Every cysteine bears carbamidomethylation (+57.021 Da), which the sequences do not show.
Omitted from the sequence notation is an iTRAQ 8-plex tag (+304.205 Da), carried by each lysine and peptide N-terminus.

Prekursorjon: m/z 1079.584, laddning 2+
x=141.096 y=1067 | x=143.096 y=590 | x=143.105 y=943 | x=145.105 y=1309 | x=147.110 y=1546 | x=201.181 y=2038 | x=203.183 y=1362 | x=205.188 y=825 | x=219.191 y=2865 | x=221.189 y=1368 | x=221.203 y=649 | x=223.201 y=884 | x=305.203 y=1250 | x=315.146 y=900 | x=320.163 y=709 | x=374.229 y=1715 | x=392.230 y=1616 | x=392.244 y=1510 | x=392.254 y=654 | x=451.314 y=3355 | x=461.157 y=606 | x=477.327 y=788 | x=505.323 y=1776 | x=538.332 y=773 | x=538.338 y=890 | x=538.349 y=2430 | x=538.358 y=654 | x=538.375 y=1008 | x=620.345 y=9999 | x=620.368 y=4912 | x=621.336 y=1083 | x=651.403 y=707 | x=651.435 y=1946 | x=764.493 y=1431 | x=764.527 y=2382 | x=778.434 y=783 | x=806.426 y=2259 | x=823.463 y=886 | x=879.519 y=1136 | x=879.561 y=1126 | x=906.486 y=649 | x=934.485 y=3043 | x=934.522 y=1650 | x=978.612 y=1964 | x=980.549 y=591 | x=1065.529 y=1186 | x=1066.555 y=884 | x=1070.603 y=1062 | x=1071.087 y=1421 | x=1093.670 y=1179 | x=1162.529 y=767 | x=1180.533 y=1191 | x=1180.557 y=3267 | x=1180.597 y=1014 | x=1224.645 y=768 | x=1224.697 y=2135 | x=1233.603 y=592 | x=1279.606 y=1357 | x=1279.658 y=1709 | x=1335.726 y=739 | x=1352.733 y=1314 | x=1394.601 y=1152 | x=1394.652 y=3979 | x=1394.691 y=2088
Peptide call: SLDWQMDVDLLSK
Match probability: 99%
Backbone bonds with an ion: 12 of 12 | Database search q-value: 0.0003
Peak annotations: 315.146 internal-WQ; 392.244 b1; 451.314 y1; 477.327 a2; 505.323 b2; 538.349 y2; 620.345 b3; 651.435 y3; 764.527 y4; 778.434 a4; 806.426 b4; 879.561 y5; 934.485 b5; 978.612 y6; 1065.529 b6; 1070.603 precursor-H2O++; 1071.087 precursor-NH3++; 1162.529 b7-H2O; 1180.557 b7; 1224.697 y8; 1279.606 b8; 1335.726 y9-NH3; 1352.733 y9; 1394.652 b9

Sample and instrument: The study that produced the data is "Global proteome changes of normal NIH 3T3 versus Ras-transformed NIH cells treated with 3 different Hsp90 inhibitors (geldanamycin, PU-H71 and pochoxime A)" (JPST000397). Source species: Mus musculus. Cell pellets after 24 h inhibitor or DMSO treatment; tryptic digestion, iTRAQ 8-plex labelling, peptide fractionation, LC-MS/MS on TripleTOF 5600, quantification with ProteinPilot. Sample conditions: material: cultured fibroblast cells; time: 24 h treatment; medium: DMEM with 10% fetal bovine serum; mixed in run: normal NIH-3T3 and Ras-transformed NIH-3T3 cells treated with vehicle (DMSO), geldanamycin, PU-H71 or pochoxime A. Digestion enzyme: trypsin. Acquisition instrument: TripleTOF 5600.